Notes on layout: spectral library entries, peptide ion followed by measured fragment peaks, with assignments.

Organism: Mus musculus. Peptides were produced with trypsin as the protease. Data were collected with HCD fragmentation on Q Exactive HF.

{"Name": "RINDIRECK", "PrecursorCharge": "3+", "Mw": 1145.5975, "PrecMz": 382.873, "msms": [[120.0811,4],[129.1024,33,"y1-H2O"],[130.0863,17,"y1-NH3"],[147.1128,16,"y1"],[173.1292,4],[218.1855,8],[218.2115,7],[225.1713,5],[250.1215,15,"y2"],[253.1658,9,"b2-NH3"],[270.1913,9,"b2"],[301.3149,4],[324.6784,94,"y5++"],[371.2399,5],[384.7254,9,"b6++"],[396.6963,8],[399.2344,11,"IRE internal"],[410.2523,5],[427.2782,24],[435.2505,12],[446.2303,18],[449.2464,10,"b7++"],[458.2482,7],[474.2522,9],[482.2357,16,"b4-NH3"],[486.7583,9],[499.2620,100,"b4"],[500.7532,7,"b8++"],[502.2440,12,"IREC internal"],[502.7722,6],[509.2659,5],[509.7592,20],[517.2552,5,"y4-H2O"],[518.2390,7,"y4-NH3"],[519.2637,5],[520.2549,16],[522.2901,5],[522.7974,6],[535.2576,6,"y4"],[745.3458,4]]}
Probability: 0.99